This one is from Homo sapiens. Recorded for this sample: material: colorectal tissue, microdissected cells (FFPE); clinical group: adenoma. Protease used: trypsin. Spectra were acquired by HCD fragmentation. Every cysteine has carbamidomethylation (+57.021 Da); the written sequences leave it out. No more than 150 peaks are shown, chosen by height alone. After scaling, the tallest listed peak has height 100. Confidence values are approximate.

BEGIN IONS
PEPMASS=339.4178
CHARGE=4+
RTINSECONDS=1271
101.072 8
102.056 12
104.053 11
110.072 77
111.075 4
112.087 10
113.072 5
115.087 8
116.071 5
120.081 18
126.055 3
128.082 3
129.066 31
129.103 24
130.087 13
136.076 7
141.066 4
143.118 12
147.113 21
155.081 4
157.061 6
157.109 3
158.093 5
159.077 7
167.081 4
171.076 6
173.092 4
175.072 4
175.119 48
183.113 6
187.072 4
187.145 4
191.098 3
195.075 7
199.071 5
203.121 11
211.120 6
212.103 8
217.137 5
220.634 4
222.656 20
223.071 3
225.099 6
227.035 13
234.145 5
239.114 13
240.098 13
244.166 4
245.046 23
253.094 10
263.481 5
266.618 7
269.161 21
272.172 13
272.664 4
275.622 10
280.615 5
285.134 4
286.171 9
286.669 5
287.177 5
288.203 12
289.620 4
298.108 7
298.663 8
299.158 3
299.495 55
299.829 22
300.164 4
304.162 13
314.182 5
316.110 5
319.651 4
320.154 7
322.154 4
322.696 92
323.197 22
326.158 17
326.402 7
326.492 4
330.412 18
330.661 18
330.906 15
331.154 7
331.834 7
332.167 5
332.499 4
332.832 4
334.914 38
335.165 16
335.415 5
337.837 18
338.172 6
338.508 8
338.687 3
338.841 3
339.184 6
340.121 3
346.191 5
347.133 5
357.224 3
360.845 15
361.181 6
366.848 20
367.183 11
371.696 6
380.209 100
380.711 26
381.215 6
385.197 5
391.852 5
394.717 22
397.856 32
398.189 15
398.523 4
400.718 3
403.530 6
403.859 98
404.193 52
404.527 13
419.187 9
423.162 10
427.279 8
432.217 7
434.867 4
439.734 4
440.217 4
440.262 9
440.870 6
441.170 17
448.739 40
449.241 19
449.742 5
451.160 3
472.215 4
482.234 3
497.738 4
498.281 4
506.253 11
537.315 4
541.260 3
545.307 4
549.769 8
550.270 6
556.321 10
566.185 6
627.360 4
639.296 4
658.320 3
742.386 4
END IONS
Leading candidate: QQSDHDAERLR
Confidence in the match: 99%
Alternative assignments: none in contention
Formula: C53H87N21O21
Calculated monoisotopic mass: 1353.6385 Da
Mass error: +2.6 ppm
Bonds covered: 8 of 10
Protein: Plectin (PLEC, Q15149)
Residues: 2576-2586
Organism: Homo sapiens
Order not fixed by the main ion series: A7-E8
Assigned peaks:
380.21	y6 2+
322.70	y5 2+
110.07	imm. H
299.50	y7 3+
175.12	y1
448.74	y7 2+
334.91	prec-H2O 4+
380.71	y6 2+ isotope
323.20	y5 2+ isotope
299.83	y7 3+ isotope
222.66	y3 2+
366.85	y9 3+
449.24	y7 2+ isotope
441.17	b4-H2O
335.17	prec-NH3 4+
239.11	b2-H2O
240.10	b2-NH3
102.06	imm. E
288.20	y2
367.18	y9 3+ isotope
506.25	y8 2+
253.09	int. DH
112.09	imm. R-NH3
556.32	y4-NH3
549.77	y9 2+
101.07	a1
427.28	y3-NH3
159.08	int. DA-CO
371.70	y6-NH3 2+
550.27	y9 2+ isotope
225.10	int. DH-CO
381.22	y6 2+ 2nd isotope
158.09	y1-NH3
347.13	b6-H2O 2+
335.42	prec-NH3 4+ isotope
314.18	y5-NH3 2+
449.74	y7 2+ 2nd isotope
627.36	y5-NH3
300.16	y7 3+ 2nd isotope
187.07	int. DA
289.62	b5-H2O 2+
472.22	int. DAER
439.73	y7-H2O 2+
497.74	y8-NH3 2+
111.08	imm. H isotope
742.39	y6-NH3
157.11	y1-H2O
541.26	y9-NH3 2+